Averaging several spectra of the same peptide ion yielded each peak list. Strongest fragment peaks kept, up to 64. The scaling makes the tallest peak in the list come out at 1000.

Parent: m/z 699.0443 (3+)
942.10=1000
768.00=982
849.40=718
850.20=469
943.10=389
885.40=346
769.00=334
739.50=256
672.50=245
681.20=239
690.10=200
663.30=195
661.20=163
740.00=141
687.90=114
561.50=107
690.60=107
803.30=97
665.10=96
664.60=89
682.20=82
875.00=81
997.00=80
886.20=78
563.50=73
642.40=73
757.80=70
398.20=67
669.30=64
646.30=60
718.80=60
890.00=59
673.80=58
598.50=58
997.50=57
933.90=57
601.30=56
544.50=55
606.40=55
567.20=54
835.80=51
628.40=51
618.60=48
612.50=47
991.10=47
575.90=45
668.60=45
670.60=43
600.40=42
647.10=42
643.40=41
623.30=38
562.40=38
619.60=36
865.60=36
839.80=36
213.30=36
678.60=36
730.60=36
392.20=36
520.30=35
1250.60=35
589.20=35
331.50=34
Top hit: LVNAYGPTEAAIHVTLNPSK
Conf.: almost certain
Other contenders: -
Mods: none | Calculated mass: 2094.1110 Da | Explained intensity: 46% | Bonds covered: 9 of 19 | From protein: Hydroxamate-type ferrichrome siderophore peptide synthetase (sib1, Q9P7T1) | Species: Schizosaccharomyces pombe | Residues the ladder does not order: L1-V2, T8-E9, A10-H13, T15-K20
Identified fragments: y18(2+) (942.10) | y15(2+) (768.00) | y16(2+) (849.40) | y17(2+) (885.40) | y14(2+) (739.50) | b5 (561.50) | y13(2+) (690.60) | y6-NH3 (642.40) | b4 (398.20) | b13(2+) (669.30) | b14(2+) (718.80) | y11(2+) (575.90) | b6-H2O (600.40) | b5 iso1 (562.40) | b2 (213.30)

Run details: Derived from Schizosaccharomyces pombe. The method of fragmentation was CID. The fragment scans are low resolution (about ±0.5 m/z).